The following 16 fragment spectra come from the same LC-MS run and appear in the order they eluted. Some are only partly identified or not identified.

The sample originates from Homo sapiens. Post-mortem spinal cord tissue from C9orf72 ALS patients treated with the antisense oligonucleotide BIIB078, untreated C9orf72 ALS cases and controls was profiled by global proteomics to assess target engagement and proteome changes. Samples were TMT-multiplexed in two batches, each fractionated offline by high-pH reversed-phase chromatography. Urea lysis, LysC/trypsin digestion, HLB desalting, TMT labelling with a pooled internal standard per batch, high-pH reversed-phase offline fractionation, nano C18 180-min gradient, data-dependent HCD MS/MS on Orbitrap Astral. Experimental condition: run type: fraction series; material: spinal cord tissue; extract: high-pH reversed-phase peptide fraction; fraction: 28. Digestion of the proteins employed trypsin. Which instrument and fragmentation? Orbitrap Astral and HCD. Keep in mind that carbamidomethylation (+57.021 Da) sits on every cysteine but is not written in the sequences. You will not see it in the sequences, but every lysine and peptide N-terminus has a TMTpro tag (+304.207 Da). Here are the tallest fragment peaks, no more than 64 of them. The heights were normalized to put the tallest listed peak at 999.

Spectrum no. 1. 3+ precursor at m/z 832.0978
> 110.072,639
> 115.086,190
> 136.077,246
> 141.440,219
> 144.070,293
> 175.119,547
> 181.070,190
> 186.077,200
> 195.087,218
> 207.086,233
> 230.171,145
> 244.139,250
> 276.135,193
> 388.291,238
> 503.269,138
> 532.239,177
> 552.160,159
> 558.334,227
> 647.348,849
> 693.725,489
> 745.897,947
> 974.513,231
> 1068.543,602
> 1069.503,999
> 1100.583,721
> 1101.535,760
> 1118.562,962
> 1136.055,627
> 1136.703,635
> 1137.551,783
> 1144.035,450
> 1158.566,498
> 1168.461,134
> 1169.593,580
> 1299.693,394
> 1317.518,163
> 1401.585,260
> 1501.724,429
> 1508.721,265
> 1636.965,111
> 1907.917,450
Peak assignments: -
Top hit: no reliable match
Neutral mass: 2493.272 Da

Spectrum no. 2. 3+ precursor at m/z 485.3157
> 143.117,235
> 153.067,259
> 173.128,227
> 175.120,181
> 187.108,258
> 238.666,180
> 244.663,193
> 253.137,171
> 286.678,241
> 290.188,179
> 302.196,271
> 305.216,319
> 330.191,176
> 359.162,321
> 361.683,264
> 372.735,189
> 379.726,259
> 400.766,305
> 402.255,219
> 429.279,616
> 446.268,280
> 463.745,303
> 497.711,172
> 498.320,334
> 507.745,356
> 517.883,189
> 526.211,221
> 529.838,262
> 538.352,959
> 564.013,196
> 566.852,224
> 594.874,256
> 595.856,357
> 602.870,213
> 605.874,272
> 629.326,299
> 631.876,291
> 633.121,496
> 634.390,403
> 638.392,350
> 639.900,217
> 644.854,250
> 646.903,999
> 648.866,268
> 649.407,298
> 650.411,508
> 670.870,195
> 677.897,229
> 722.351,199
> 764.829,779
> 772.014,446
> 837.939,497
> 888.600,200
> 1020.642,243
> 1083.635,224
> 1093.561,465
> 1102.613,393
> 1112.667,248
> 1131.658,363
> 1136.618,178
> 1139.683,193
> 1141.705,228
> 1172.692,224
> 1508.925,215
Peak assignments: -
Top hit: not identified
Neutral mass: 1452.925 Da

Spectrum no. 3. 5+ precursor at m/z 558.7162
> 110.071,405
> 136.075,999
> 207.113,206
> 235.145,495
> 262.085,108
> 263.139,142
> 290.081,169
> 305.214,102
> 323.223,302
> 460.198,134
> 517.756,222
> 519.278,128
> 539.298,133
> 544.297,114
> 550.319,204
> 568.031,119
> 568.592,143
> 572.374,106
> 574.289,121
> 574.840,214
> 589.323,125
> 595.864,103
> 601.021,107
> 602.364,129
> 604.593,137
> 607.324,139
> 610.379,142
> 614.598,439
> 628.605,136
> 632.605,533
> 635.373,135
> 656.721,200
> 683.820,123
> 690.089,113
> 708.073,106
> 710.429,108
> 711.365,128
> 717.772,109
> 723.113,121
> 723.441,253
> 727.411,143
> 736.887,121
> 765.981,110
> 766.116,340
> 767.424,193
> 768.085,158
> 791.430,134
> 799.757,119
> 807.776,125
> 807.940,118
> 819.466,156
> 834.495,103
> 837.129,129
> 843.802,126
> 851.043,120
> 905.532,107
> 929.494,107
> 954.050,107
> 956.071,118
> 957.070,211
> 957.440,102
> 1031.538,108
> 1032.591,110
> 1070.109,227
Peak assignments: -
Top hit: unassigned
Neutral mass: 2788.545 Da

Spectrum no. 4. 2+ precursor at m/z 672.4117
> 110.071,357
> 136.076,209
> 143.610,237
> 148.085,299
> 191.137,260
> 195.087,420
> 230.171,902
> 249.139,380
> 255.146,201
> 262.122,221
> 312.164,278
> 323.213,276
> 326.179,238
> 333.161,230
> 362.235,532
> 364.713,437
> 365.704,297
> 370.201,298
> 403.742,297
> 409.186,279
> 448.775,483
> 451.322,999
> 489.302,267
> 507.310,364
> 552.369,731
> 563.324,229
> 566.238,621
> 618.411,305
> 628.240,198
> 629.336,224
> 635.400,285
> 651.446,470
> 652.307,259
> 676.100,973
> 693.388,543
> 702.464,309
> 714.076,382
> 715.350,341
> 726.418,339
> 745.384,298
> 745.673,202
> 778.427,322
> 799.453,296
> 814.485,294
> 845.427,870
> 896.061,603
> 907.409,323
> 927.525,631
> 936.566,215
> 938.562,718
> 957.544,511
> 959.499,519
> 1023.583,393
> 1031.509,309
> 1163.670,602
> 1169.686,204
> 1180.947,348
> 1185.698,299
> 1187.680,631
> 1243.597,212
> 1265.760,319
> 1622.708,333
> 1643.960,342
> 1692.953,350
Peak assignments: -
Top hit: none found
Neutral mass: 1342.809 Da

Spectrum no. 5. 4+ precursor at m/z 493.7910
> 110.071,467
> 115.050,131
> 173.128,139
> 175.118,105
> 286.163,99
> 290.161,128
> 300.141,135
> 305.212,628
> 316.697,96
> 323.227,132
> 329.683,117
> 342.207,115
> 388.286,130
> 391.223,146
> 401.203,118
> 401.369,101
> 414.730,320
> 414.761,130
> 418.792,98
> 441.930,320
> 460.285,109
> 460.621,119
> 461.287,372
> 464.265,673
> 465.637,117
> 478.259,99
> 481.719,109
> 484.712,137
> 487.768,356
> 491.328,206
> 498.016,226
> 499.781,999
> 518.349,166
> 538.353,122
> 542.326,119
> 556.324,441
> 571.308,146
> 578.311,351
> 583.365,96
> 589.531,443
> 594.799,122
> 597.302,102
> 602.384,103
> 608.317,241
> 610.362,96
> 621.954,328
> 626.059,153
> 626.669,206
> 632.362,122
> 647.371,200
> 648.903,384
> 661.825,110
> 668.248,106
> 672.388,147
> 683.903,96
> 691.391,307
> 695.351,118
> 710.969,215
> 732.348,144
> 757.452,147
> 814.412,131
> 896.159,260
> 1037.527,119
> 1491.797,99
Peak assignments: -
Top hit: unknown
Neutral mass: 1971.135 Da

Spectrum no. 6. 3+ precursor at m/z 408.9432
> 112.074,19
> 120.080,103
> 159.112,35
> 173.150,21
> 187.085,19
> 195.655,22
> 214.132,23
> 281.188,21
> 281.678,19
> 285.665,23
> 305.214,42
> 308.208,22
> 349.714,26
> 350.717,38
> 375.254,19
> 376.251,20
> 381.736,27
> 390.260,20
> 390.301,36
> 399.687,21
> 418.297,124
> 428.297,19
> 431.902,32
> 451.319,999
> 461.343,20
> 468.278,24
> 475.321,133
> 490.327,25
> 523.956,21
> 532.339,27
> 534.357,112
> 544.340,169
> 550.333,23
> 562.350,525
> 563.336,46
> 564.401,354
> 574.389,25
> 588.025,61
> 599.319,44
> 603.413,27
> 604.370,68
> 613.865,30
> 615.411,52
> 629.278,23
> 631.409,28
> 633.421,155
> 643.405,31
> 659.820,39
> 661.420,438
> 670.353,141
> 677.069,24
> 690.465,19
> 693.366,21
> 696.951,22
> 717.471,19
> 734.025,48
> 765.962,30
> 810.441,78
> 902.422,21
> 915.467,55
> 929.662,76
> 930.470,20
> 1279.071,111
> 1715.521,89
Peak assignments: -
Top hit: unassigned
Neutral mass: 1223.808 Da

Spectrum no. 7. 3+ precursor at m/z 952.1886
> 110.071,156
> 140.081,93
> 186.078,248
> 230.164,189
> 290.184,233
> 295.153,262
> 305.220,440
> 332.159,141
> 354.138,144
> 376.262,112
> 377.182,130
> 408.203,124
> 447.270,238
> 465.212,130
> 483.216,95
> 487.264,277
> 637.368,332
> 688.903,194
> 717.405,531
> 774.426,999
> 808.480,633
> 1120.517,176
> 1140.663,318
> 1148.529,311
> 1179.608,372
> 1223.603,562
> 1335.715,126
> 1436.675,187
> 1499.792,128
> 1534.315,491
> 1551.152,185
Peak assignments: -
Top hit: unknown
Neutral mass: 2853.544 Da

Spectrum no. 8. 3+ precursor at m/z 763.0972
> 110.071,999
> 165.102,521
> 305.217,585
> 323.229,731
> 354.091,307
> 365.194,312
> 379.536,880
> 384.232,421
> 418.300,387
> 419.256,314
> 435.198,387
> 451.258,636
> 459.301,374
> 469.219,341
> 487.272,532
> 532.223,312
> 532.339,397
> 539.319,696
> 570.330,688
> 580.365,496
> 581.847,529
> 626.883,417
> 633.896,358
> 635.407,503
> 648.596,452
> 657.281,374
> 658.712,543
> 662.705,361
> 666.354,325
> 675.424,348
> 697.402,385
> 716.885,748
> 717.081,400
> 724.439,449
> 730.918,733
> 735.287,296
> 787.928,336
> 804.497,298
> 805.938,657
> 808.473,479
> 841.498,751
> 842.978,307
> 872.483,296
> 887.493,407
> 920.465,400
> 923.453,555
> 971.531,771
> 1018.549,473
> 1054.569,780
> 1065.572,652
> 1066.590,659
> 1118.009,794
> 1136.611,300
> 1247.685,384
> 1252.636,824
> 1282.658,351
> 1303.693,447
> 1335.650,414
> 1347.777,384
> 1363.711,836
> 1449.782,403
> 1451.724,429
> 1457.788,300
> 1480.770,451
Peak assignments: -
Top hit: unidentified
Neutral mass: 2286.270 Da

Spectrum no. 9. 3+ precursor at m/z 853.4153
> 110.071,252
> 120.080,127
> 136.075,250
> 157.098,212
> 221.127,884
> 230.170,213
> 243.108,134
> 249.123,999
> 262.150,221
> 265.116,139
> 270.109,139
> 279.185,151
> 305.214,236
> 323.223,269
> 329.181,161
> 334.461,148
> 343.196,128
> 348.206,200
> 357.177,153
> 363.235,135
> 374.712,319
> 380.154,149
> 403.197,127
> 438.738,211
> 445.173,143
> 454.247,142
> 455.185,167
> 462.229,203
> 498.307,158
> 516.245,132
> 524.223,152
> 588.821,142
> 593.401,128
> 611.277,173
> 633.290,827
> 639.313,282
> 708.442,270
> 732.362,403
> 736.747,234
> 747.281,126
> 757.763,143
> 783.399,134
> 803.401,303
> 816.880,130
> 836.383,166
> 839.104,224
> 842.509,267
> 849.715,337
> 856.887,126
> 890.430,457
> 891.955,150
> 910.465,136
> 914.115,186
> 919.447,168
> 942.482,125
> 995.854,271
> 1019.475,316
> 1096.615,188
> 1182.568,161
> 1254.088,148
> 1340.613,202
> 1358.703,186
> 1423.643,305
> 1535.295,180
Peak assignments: -
Top hit: no reliable match
Neutral mass: 2557.224 Da

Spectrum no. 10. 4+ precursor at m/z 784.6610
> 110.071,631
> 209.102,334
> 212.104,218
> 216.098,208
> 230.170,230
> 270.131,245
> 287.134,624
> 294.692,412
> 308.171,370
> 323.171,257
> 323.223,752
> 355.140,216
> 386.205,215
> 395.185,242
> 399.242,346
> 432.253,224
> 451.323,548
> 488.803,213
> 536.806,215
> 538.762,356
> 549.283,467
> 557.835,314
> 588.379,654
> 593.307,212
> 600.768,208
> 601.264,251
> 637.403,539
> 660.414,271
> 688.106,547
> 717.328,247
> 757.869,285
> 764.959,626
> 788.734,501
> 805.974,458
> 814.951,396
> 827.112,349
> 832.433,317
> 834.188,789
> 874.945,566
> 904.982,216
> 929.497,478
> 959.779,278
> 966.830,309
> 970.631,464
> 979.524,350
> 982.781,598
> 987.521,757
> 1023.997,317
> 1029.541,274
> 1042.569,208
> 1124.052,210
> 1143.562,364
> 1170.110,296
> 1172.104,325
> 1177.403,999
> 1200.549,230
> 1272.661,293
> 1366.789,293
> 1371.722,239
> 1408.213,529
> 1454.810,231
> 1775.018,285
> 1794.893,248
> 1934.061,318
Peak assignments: -
Top hit: not identified
Neutral mass: 3134.615 Da

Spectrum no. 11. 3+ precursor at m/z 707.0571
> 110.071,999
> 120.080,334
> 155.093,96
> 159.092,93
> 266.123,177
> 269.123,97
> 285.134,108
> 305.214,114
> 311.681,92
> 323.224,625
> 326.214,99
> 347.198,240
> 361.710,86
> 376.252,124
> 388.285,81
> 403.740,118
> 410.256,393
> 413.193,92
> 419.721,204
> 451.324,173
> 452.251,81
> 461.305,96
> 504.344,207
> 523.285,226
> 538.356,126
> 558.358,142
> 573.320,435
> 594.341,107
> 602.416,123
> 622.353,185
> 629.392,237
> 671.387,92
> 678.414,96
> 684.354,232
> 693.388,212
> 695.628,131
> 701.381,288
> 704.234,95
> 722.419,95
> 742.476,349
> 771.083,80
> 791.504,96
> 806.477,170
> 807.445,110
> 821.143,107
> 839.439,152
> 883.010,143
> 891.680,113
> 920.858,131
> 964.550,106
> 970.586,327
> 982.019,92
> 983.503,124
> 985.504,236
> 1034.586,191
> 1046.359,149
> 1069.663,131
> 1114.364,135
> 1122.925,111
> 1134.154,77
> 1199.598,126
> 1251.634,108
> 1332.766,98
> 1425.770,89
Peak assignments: -
Top hit: unassigned
Neutral mass: 2118.149 Da

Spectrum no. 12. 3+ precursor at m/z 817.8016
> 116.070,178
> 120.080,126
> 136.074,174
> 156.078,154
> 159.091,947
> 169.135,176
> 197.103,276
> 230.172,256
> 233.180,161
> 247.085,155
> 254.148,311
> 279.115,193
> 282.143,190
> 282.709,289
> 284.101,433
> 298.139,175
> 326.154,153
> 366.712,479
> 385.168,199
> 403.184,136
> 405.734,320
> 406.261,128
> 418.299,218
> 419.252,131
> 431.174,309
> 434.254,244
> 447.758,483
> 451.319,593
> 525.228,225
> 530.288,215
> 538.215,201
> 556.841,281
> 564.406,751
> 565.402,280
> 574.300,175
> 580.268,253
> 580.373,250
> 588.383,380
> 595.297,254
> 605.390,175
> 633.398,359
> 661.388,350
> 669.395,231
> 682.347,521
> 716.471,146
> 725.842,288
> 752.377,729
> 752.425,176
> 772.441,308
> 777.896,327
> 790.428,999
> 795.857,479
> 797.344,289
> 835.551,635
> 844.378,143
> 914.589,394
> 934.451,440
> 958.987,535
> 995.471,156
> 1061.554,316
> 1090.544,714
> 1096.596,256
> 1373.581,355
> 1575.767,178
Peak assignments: {"159.091": "imm W", "282.709": "y2^2+", "406.261": "a1", "434.254": "b1", "451.319": "y1", "530.288": "b2-H2O", "564.406": "y2", "588.383": "y8^2+", "633.398": "a3", "661.388": "b3", "790.428": "b4", "835.551": "y5", "1090.544": "b6"}
Top hit: ENLEWNWNLIGTILK, probability 0.90
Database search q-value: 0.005 | Species: Homo sapiens | Neutral mass: 2450.383 Da

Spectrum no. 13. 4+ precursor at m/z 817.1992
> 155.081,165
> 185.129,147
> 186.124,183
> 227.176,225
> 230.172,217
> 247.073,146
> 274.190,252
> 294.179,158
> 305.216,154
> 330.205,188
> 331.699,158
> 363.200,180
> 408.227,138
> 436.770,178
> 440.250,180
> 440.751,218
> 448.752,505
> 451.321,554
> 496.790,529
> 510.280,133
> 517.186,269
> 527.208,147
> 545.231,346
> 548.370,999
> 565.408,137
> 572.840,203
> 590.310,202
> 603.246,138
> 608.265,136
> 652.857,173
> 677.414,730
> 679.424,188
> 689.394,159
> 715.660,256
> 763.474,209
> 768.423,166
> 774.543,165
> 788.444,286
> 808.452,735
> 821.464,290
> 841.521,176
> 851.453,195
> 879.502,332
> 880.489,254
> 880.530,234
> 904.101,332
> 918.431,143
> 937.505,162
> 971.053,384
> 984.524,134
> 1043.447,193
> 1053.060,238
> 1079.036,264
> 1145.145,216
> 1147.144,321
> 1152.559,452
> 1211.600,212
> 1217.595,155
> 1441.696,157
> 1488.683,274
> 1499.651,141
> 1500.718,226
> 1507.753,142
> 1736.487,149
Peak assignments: {"294.179": "int. PPV", "451.321": "y1", "548.370": "y2", "603.246": "int. PTTGMD", "677.414": "b4", "808.452": "b5", "851.453": "y5", "879.502": "b6", "1507.753": "y11"}
Top hit: LSTAMALIGGPPVVFLDEPTTGMDPK, probability 0.90
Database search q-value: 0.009 | Species: Homo sapiens | Neutral mass: 3264.768 Da

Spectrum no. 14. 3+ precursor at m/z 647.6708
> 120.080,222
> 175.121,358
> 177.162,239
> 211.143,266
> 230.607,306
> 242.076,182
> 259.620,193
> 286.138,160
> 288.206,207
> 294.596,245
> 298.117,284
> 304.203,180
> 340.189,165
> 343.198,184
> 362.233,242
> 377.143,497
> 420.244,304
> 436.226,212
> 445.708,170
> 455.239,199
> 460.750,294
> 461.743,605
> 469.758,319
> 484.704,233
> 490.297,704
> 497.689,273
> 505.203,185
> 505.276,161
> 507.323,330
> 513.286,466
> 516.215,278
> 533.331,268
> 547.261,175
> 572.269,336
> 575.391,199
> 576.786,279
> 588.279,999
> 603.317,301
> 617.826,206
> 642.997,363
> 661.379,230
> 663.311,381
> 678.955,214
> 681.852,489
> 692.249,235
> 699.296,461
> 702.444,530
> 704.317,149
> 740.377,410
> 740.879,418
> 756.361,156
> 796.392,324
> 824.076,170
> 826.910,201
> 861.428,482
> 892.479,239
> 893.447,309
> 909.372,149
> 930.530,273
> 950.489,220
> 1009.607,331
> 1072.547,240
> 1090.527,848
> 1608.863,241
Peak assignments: -
Top hit: unknown
Neutral mass: 1939.991 Da

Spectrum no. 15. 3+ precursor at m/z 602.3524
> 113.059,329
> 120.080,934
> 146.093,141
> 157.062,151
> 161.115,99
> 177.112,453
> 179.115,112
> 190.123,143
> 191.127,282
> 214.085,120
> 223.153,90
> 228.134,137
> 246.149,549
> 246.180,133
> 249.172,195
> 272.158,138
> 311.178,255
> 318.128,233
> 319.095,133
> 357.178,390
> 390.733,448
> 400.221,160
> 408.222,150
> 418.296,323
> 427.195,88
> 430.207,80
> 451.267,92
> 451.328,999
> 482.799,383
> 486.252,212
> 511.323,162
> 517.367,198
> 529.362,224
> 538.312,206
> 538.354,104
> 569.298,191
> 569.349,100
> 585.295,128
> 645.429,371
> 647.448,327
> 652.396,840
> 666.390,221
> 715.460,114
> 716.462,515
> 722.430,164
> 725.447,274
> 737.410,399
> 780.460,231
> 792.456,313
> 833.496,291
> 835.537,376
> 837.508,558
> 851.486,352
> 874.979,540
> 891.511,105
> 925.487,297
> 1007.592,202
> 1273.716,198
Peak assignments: -
Top hit: no confident match
Neutral mass: 1804.035 Da

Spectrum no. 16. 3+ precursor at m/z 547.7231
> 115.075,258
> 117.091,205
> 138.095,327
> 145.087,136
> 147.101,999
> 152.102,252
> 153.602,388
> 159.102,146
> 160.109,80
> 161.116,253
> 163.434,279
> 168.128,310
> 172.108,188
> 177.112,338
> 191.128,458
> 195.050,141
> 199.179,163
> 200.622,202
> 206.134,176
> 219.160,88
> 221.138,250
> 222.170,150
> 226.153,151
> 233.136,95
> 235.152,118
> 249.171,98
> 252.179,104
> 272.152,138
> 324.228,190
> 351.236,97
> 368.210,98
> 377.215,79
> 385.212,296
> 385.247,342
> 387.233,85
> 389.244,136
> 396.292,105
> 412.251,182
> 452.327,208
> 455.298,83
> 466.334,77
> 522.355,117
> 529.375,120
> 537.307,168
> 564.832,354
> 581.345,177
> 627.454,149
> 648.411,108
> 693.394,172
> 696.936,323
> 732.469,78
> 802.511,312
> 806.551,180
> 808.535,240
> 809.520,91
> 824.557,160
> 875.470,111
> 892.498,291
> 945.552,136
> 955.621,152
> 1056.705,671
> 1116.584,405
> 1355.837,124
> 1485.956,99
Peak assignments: -
Top hit: no reliable match
Neutral mass: 1640.147 Da